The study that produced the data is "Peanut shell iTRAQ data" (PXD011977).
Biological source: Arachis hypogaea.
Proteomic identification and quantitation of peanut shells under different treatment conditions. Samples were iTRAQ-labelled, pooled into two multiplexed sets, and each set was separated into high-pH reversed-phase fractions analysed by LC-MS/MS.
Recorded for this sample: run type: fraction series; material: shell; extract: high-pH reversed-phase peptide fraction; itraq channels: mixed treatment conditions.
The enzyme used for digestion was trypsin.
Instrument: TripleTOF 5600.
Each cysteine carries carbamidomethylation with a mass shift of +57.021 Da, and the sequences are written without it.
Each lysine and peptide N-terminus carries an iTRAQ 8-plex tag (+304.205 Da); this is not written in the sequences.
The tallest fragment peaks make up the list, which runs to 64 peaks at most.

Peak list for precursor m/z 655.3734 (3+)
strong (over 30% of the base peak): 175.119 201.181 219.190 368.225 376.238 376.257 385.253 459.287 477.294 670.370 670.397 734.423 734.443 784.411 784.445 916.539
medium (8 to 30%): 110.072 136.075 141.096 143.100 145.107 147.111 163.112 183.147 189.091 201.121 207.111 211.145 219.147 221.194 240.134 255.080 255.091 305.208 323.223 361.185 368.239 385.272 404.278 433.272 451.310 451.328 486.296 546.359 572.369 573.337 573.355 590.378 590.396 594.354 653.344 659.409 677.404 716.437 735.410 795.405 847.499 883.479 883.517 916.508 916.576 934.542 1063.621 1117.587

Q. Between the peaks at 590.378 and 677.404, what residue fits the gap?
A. The spacing of 87.026 matches serine (S), whose residue mass is 87.032.

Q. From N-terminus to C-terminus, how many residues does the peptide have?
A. Residues: 16.

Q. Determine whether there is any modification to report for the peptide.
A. Modifications to report: none.

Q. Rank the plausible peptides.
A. ATLSGISFVNPSTPIR (99%)

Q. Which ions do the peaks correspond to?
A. 175.12: y1 | 183.15: internal PI-CO | 201.12: internal LS | 211.15: internal PI | 305.21: tag ion | 361.19: internal FVN | 368.23: y3-NH3 | 385.25: y3 | 459.29: b2-H2O | 477.29: b2 | 486.30: y4 | 572.37: b3-H2O | 573.34: y5 | 590.38: b3 | 653.34: y6-NH3 | 659.41: b4-H2O | 670.40: y6 | 677.40: b4 | 716.44: b5-H2O | 734.44: b5 | 735.41: y14-H2O(2+) | 784.45: y7 | 847.50: b6 | 883.52: y8 | 916.54: b7-H2O | 934.54: b7 | 1063.62: b8-H2O | 1117.59: y10

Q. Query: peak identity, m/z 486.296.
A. That peak, m/z 486.296, is y4: the last 4 residues (TPIR), charge 1+.